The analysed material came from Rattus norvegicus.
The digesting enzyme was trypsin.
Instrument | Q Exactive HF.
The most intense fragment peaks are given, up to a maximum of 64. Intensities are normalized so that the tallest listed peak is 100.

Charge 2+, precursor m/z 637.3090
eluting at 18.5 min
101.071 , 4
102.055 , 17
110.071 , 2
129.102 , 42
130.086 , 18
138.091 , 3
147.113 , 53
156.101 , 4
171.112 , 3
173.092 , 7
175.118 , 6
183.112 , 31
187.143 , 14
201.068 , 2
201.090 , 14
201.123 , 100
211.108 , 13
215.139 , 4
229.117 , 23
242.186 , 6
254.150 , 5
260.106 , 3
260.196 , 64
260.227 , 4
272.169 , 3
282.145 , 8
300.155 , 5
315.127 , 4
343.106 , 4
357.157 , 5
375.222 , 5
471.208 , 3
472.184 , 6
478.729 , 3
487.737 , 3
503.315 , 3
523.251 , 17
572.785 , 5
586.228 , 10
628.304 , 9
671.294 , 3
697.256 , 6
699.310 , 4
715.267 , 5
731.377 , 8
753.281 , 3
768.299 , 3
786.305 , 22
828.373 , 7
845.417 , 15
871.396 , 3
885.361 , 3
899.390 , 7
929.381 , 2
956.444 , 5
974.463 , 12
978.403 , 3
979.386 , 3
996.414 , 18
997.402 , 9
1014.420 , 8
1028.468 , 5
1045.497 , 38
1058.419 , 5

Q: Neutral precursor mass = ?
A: Evaluating 2 × (m/z − 1.00728) gives 1272.603 Da.

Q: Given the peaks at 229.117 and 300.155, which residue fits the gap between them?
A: A residue mass of 71.037, that of alanine (A), matches the observed gap of 71.038.

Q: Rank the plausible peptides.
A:
- EVAENC[+125.0477]KDIK (99%)

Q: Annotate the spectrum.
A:
| m/z | ion |
|---|---|
| 147.113 | y1+ |
| 260.196 | y2+ |
| 375.222 | y3+ |
| 503.315 | y4+ |
| 731.377 | y5+ |
| 845.417 | y6+ |
| 974.463 | y7+ |
| 487.737 | y7++ |
| 1045.497 | y8+ |
| 523.251 | y8++ |
| 572.785 | y9++ |
| 229.117 | b2+ |
| 300.155 | b3+ |
| 899.390 | b7+ |
| 1014.420 | b8+ |
| 129.102 | y1-H2O+ |
| 130.086 | y1-NH3+ |
| 242.186 | y2-H2O+ |
| 956.444 | y7-H2O+ |
| 478.729 | y7-H2O++ |
| 1028.468 | y8-NH3+ |
| 211.108 | b2-H2O+ |
| 282.145 | b3-H2O+ |
| 753.281 | b6-H2O+ |
| 996.414 | b8-H2O+ |
| 102.055 | a1+ |
| 201.123 | a2+ |
| 871.396 | a7+ |
| 628.304 | p-H2O++ |
| 171.112 | internal VA |
| 315.127 | internal AEN |
| 343.106 | internal NC[+125.0477] |
| 357.157 | internal C[+125.0477]K |
| 472.184 | internal C[+125.0477]KD |
| 586.228 | internal NC[+125.0477]KD |